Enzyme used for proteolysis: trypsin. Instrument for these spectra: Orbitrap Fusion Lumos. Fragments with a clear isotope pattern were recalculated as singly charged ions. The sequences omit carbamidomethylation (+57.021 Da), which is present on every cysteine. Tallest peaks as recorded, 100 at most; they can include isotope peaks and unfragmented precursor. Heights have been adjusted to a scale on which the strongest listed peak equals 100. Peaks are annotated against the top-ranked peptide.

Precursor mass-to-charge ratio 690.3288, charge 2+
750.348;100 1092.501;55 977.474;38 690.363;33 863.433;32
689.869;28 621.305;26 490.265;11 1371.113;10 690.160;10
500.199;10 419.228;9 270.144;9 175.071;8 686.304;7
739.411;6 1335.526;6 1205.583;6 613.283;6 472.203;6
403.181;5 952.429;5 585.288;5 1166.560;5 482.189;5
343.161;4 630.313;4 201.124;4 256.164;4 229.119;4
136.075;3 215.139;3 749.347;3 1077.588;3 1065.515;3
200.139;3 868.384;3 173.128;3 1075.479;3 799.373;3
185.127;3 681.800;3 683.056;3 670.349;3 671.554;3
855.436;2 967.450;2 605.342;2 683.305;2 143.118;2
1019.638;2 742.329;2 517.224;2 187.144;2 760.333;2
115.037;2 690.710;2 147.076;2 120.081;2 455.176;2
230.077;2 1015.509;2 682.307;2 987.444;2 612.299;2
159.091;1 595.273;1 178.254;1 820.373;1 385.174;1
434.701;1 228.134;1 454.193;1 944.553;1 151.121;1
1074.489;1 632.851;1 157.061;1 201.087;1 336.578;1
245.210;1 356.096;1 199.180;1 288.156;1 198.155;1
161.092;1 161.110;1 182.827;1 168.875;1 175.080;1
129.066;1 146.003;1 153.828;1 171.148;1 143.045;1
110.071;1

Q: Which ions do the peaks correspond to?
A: y1 at 185.127, y2 at 256.164, y3 at 419.228, y4 at 490.265, y5 at 621.305, y6 at 750.348, y7 at 863.433, y8 at 977.474, y9 at 1092.501, y10 at 1205.583, b2 at 175.071, b3 at 288.156, b4 at 403.181, b5 at 517.224, b6 at 630.313, y9-H2O at 1074.489, y9-NH3 at 1075.479, b2-H2O at 157.061, b3-H2O at 270.144, b4-H2O at 385.174, b5-NH3 at 500.199, b6-H2O at 612.299, b6-NH3 at 613.283, b7-NH3 at 742.329, a2 at 147.076, SL-CO internal at 173.128, NI-CO internal at 200.139, SL internal at 201.124, NI internal at 228.134, LD internal at 229.119, DN internal at 230.077, LDN internal at 343.161, DNIE internal at 472.203, Y immonium at 136.075

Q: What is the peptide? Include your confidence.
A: SSLDNIEMAYAR[Label:13C(6)15N(4)]
Confidence in the match: high, 99%

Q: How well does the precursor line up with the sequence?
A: Calculated m/z 690.3286 implies an error of +0.3 ppm.

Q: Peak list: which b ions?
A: b2, b3, b4, b5 and b6.

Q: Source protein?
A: Nuclear pore complex protein Nup93 (NUP93, Q8N1F7), residues 176 to 187.

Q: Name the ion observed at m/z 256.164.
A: m/z 256.164 is identified as y2, representing the last 2 residues (AR), charge 1+.